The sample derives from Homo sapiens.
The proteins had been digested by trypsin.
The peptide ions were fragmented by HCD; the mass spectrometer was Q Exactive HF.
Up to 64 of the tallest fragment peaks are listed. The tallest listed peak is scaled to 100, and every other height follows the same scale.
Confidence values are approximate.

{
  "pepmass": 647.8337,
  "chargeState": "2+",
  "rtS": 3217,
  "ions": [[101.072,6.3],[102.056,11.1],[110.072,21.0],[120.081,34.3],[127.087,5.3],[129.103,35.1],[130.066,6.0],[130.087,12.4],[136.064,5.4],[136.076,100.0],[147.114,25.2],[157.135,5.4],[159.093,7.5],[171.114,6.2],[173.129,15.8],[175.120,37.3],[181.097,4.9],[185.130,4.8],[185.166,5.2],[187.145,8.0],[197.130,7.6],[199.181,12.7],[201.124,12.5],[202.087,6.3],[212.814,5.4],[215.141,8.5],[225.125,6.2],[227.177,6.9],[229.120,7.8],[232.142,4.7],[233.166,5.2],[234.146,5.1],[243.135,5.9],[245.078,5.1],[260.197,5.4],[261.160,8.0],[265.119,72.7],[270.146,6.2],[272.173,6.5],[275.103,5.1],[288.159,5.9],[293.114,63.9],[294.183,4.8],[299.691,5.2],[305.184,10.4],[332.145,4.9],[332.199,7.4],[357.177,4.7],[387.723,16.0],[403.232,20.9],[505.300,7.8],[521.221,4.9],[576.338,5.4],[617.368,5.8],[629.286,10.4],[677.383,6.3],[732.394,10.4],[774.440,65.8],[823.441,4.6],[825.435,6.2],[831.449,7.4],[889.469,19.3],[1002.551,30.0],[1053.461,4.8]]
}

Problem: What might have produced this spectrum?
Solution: YQ(+0.98)LDPTASISAK, probability 98%

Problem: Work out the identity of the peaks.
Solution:
| m/z | ion |
|---|---|
| 147.114 | y1 |
| 305.184 | y3 |
| 505.300 | y5 |
| 576.338 | y6 |
| 677.383 | y7 |
| 774.440 | y8 |
| 387.723 | y8^2 |
| 889.469 | y9 |
| 1002.551 | y10 |
| 293.114 | b2 |
| 521.221 | b4 |
| 129.103 | y1-H2O |
| 130.087 | y1-NH3 |
| 201.124 | y2-NH3 |
| 288.159 | y3-NH3 |
| 275.103 | b2-H2O |
| 265.119 | a2 |
| 215.141 | Q(+0.98)L-CO internal |
| 229.120 | LD internal |
| 243.135 | Q(+0.98)L internal |
| 270.146 | PTA internal |
| 357.177 | PTAS internal |
| 136.076 | Y immonium |

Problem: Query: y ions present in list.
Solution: y1, y3, y5, y6, y7, y8, y9 and y10.